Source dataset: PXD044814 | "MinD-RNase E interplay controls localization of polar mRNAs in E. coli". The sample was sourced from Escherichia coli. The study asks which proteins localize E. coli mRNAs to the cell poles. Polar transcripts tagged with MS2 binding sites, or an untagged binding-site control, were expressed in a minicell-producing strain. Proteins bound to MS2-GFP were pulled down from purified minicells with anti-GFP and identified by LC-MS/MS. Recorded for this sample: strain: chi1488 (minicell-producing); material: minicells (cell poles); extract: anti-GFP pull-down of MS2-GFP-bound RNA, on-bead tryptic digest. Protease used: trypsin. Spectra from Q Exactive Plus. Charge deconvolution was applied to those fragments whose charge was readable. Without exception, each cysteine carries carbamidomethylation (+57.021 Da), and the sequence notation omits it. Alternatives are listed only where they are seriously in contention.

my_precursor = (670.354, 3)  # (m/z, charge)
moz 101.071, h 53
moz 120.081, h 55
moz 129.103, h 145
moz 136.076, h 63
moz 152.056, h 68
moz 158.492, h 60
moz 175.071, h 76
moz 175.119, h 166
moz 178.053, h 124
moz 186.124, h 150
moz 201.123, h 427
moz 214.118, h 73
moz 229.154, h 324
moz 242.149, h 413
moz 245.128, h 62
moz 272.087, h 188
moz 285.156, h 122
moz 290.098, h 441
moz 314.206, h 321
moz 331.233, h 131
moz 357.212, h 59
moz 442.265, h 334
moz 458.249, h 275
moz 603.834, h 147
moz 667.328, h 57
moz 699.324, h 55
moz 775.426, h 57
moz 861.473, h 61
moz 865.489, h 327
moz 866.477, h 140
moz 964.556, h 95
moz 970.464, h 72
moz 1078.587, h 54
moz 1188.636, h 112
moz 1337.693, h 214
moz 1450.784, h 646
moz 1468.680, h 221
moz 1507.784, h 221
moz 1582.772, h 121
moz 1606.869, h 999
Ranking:
#1 SSDIGVLMQNVGTAYAVKR 99%
Modifications: none
Theoretical neutral mass: 2008.0412 Da
Share of listed intensity explained: 49%
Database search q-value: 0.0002
Source protein: Ion-translocating oxidoreductase complex subunit C (rsxC, P58324)
Residues: 266-284
Taxon: Escherichia coli
Neutral mass: 2008.040 Da
Assigned peaks:
ion	m/z
y1	175.119
y8	865.489
y9	964.556
y11(2+)	603.834
y12	1337.693
y13	1450.784
y14(2+)	775.426
y15	1606.869
b2	175.071
b3	290.098
y11-H2O	1188.636
b3-H2O	272.087
int NV-CO	186.124
int NV	214.118
imm(Q)	101.071
imm(Y)	136.076